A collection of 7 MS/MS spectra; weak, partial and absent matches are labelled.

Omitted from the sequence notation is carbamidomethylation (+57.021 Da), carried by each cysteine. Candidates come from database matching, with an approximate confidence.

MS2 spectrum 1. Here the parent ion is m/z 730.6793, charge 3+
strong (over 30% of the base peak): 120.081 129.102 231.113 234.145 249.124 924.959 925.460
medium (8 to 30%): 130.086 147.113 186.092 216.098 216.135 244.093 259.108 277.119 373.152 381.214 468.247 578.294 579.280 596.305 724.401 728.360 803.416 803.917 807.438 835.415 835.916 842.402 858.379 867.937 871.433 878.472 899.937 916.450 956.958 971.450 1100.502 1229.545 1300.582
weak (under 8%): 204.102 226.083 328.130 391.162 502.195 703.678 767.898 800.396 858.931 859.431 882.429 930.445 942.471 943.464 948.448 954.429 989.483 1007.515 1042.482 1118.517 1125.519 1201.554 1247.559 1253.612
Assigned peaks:
| m/z | ion |
|---|---|
| 147.11 | y1 +K |
| 234.15 | y2 +S |
| 381.21 | y3 +F |
| 468.25 | y4 +S |
| 596.31 | y5 +Q |
| 724.40 | y6 +K |
| 871.43 | y7 +M[Oxidation] |
| 942.47 | y8 +A |
| 835.42 | y14++ |
| 899.94 | y15++ +E |
| 956.96 | y16++ +N |
| 277.12 | b2 +EF |
| 391.16 | b3 +N |
| 1118.52 | b9 |
| 1247.56 | b10 +E |
| 129.10 | y1-H2O |
| 130.09 | y1-NH3 |
| 216.14 | y2-H2O |
| 578.29 | y5-H2O |
| 579.28 | y5-NH3 |
| 807.44 | y7-CH4SO |
| 878.47 | y8-CH4SO |
| 1007.52 | y9-CH4SO |
| 803.42 | y14-CH4SO++ |
| 867.94 | y15-CH4SO++ |
| 924.96 | y16-CH4SO++ |
| 948.45 | y16-NH3++ |
| 259.11 | b2-H2O |
| 373.15 | b3-H2O |
| 502.20 | b4-H2O |
| 858.38 | b7-H2O |
| 1100.50 | b9-H2O |
| 1229.55 | b10-H2O |
| 1300.58 | b11-H2O |
| 249.12 | a2 |
| 216.10 | internal QS |
| 226.08 | internal NE-H2O |
| 244.09 | internal NE |
| 120.08 | imm. F |
| 803.92 | y14-CH4SO++ isotope |
| 835.92 | y14++ isotope |
| 925.46 | y16-CH4SO++ isotope |
| 943.46 | y8 isotope |
Top candidate: EFNEAERLEEAM[Oxidation]KQSFSK selected as M+1 (confidence 0.99)
Calculated mass: 2188.0106 Da | Neutral mass: 2189.016 Da (M+1 peak) | Order not shown by the fragments: E1-F2, A5-E9

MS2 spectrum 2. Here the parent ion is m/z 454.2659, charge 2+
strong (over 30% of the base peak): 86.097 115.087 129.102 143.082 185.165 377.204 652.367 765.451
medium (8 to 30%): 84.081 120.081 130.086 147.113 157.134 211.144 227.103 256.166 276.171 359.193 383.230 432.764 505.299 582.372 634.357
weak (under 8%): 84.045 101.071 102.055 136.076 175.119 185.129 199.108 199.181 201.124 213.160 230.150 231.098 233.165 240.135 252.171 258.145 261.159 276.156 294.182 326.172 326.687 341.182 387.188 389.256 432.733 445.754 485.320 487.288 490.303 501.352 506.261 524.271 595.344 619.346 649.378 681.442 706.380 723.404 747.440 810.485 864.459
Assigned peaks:
| m/z | ion |
|---|---|
| 147.11 | y1 +K |
| 276.16 | y2 +E |
| 377.20 | y3 +T |
| 505.30 | y4 +K |
| 652.37 | y5 +F |
| 326.69 | y5++ |
| 765.45 | y6 +I |
| 383.23 | y6++ |
| 129.10 | y1-H2O |
| 130.09 | y1-NH3 |
| 258.15 | y2-H2O |
| 359.19 | y3-H2O |
| 487.29 | y4-H2O |
| 634.36 | y5-H2O |
| 747.44 | y6-H2O |
| 230.15 | internal KT |
| 231.10 | internal TE |
| 233.17 | internal IF-CO |
| 261.16 | internal IF |
| 276.17 | internal FK |
| 389.26 | internal IFK |
| 490.30 | internal IFKT |
| 506.26 | internal FKTE |
| 84.05 | imm. E-H2O |
| 84.08 | imm. K-NH3 |
| 86.10 | imm. L/I |
| 102.06 | imm. E |
| 120.08 | imm. F |
Top candidate: [Acetyl]-VIFKTEK selected as M+1 (confidence 0.90)
Calculated mass: 905.5222 Da | Neutral mass: 906.517 Da (M+1 peak) | Order not shown by the fragments: none

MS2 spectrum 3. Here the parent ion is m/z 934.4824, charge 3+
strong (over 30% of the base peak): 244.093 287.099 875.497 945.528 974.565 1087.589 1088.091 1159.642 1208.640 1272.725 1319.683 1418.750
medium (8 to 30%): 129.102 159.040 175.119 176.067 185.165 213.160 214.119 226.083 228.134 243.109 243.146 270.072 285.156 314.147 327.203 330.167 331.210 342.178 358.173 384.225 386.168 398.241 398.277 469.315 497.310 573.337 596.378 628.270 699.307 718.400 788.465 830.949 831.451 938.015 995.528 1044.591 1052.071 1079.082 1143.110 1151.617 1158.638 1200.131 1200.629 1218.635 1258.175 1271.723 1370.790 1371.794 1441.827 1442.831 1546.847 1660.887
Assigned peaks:
| m/z | ion |
|---|---|
| 175.12 | y1 +R |
| 331.21 | y3 +GV |
| 573.34 | y5 +LE |
| 788.47 | y7 +SK |
| 875.50 | y8 +S |
| 974.57 | y9 +V |
| 1218.64 | y11 +ED |
| 1319.68 | y12 +T |
| 1418.75 | y13 +V |
| 1546.85 | y14 +K |
| 1660.89 | y15 +N |
| 830.95 | y15++ |
| 938.02 | y17++ +TI |
| 995.53 | y18++ +D |
| 1052.07 | y19++ +L |
| 1087.59 | y20++ +A |
| 1151.62 | y21++ +Q |
| 1208.64 | y22++ +N |
| 1258.18 | y23++ +V |
| 1200.63 | y11-H2O |
| 1079.08 | y20-NH3++ |
| 1143.11 | y21-NH3++ |
| 1200.13 | y22-NH3++ |
| 214.12 | internal VN |
| 228.13 | internal IN |
| 243.11 | internal NQ |
| 243.15 | internal NK |
| 314.15 | internal NQA |
| 330.17 | internal LDT |
| 342.18 | internal VNQ |
| 831.45 | y15++ isotope |
| 1088.09 | y20++ isotope |
Top candidate: [Acetyl]-DQ[Deamidated]VNQALDTINKVTEDVSSKLEGVR (confidence 0.90)
Calculated mass: 2800.4090 Da | Neutral mass: 2800.425 Da | Order not shown by the fragments: D1-Q2, T9-I10, E15-D16, S19-K20, L21-E22, G23-V24

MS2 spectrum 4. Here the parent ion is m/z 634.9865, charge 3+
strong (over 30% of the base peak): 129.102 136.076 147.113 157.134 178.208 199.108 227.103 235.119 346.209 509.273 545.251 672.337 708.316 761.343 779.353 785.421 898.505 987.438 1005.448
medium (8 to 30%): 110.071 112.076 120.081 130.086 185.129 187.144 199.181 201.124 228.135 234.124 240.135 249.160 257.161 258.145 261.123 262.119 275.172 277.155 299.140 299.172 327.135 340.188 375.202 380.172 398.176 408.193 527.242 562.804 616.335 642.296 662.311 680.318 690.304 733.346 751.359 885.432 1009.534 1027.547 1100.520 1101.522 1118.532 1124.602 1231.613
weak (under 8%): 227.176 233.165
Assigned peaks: -
Top candidate: unidentified
Neutral mass: 1901.938 Da

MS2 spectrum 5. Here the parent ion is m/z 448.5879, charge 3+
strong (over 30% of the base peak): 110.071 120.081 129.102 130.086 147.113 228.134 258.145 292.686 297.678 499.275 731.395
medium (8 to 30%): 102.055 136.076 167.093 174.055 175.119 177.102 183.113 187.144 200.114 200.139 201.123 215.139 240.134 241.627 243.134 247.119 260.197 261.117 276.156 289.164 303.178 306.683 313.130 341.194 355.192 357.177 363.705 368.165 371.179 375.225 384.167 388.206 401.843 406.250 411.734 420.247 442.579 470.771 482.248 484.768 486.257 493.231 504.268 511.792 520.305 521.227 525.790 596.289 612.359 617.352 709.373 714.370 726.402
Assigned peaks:
| m/z | ion |
|---|---|
| 147.11 | y1 +K |
| 260.20 | y2 +I |
| 504.27 | y4 +N[Deamidated]E |
| 617.35 | y5 +L |
| 731.40 | y6 +N |
| 499.28 | b4 |
| 612.36 | b5 +I |
| 726.40 | b6 +N |
| 129.10 | y1-H2O |
| 130.09 | y1-NH3 |
| 486.26 | y4-H2O |
| 714.37 | y6-NH3 |
| 470.77 | y8-NH3++ |
| 709.37 | b6-NH3 |
| 442.58 | parent-NH3+++ |
| 102.06 | imm. E |
Top candidate: [Acetyl]-TELLINLN[Deamidated]EIK selected as M+1 (confidence 0.98)
Calculated mass: 1341.7391 Da | Neutral mass: 1342.742 Da (M+1 peak) | Order not shown by the fragments: T1-L4, N8-E9

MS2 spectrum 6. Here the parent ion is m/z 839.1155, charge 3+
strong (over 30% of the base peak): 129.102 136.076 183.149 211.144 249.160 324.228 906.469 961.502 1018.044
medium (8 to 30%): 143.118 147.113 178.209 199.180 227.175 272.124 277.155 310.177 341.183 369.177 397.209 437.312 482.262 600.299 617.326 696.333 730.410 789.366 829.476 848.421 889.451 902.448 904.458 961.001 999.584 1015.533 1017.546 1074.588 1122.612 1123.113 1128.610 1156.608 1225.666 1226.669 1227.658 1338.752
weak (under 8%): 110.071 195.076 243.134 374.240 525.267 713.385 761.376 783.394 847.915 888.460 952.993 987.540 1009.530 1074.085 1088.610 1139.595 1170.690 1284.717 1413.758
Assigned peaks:
| m/z | ion |
|---|---|
| 147.11 | y1 +K |
| 310.18 | y2 +Y |
| 397.21 | y3 +S |
| 525.27 | y4 +Q |
| 696.33 | y6 +GN |
| 906.47 | y8 +PI |
| 1156.61 | y10 +HL |
| 1227.66 | y11 +A |
| 783.39 | y14++ +NSH |
| 847.92 | y15++ +E |
| 904.46 | y16++ +L |
| 961.00 | y17++ +L |
| 1017.55 | y18++ +I |
| 1074.09 | y19++ +I |
| 1122.61 | y20++ +P |
| 129.10 | y1-H2O |
| 888.46 | y8-H2O |
| 889.45 | y8-NH3 |
| 1139.60 | y10-NH3 |
| 243.13 | a2 |
| 324.23 | internal IPI |
| 437.31 | internal IPII |
| 110.07 | imm. H |
| 136.08 | imm. Y |
| 848.42 | y15++ isotope |
| 961.50 | y17++ isotope |
| 1018.04 | y18++ isotope |
| 1074.59 | y19++ isotope |
| 1123.11 | y20++ isotope |
Top candidate: [Acetyl]-DIPIILLENSHAHLPIGNQSYK selected as M+1 (confidence 0.99)
Calculated mass: 2513.3278 Da | Neutral mass: 2514.325 Da (M+1 peak) | Order not shown by the fragments: D1-I2, N9-H11, H13-L14, P15-I16, G17-N18

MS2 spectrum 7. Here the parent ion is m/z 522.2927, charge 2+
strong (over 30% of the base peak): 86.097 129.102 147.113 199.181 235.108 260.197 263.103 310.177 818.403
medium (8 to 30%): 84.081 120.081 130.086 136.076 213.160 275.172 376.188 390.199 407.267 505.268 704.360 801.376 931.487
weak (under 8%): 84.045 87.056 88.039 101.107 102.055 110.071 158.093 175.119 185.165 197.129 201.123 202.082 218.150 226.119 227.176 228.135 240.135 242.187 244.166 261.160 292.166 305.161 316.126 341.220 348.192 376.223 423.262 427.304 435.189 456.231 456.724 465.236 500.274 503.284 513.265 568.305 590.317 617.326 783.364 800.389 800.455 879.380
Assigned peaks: -
Top candidate: unidentified
Neutral mass: 1042.571 Da

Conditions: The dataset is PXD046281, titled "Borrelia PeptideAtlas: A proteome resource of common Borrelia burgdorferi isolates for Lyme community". The biological material was derived from Borreliella burgdorferi.